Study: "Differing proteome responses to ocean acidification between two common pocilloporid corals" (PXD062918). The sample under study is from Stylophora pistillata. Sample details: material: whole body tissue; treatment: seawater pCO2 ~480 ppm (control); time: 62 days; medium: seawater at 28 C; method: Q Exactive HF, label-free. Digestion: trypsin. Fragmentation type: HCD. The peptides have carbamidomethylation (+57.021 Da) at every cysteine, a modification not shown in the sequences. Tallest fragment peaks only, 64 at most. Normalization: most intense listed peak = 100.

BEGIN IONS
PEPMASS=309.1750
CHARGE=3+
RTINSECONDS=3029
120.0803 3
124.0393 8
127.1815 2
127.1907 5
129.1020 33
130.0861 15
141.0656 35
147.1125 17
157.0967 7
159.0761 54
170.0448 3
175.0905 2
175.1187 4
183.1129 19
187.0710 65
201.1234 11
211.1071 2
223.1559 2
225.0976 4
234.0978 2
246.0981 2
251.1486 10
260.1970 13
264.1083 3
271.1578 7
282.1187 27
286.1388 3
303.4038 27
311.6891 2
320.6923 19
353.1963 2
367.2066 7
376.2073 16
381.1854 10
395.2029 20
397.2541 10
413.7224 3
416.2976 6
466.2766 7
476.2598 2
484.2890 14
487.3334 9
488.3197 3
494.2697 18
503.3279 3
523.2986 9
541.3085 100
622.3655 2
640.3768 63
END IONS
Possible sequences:
* VGEVGSHLK (prob. 99%)
Theoretical neutral mass: 924.5029 Da
Explained intensity: 75%
Source protein: Histone H2A (2, A0A2B4S3T9)
Species: Stylophora pistillata
Assigned peaks:
m/z 541.31: y5
m/z 187.07: int GE
m/z 640.38: y6
m/z 159.08: int GE-CO
m/z 129.10: a2
m/z 282.12: int GSH
m/z 395.20: int GSHL
m/z 320.69: y6++
m/z 147.11: y1
m/z 376.21: y7-H2O++
m/z 130.09: y1-NH3
m/z 484.29: y4
m/z 260.20: y2
m/z 251.15: int HL
m/z 397.25: y3
m/z 381.19: int VGSH
m/z 523.30: y5-H2O
m/z 157.10: b2
m/z 271.16: y5++
m/z 466.28: y4-H2O
m/z 225.10: int SH
m/z 264.11: int GSH-H2O
m/z 413.72: y8++
m/z 286.14: b3
m/z 223.16: int HL-CO
m/z 311.69: y6-H2O++
m/z 622.37: y6-H2O